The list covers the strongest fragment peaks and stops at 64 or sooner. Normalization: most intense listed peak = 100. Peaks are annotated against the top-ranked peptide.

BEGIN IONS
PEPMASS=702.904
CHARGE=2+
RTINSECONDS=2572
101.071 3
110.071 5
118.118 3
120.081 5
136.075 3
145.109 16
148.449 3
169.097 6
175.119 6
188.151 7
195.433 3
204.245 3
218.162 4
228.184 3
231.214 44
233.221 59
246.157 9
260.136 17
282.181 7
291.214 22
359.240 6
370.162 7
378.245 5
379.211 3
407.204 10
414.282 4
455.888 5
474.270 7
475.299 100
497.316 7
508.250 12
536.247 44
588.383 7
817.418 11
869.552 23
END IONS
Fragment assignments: 291.214 [y1], 378.245 [y2], 475.299 [y3], 588.383 [y4], 869.552 [y7], 260.136 [b1], 407.204 [b2], 536.247 [b3], 817.418 [b6], 379.211 [a2], 508.250 [a3], 169.097 [internal PA], 282.181 [internal PAL], 120.081 [imm F], 145.109 [intact tag]
Best hit: (itraq4)-DFEPALIPSK(itraq4)
P(correct): 99%
Formula: C60[13C]6H105N13[15N]2O18
Monoisotopic mass: 1403.7904 Da
Explained intensity: 60%
Bonds covered: 7 of 9
Precursor neutral mass: 1403.793 Da
Order taken from the database: P4-L6

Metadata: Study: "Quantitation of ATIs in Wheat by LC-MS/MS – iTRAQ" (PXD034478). Organisms in this study: Triticum aestivum and Triticum turgidum subsp. durum. Conditions of this sample: material: wholemeal flour (grain); extract: total extractable protein (50% 1-propanol, Tris-HCl, DTT), tryptic peptides; itraq mix: control cultivar (114, 116) and ATI-silenced line (115, 117). Protease for the digest: trypsin. The peptides were measured on Q Exactive HF.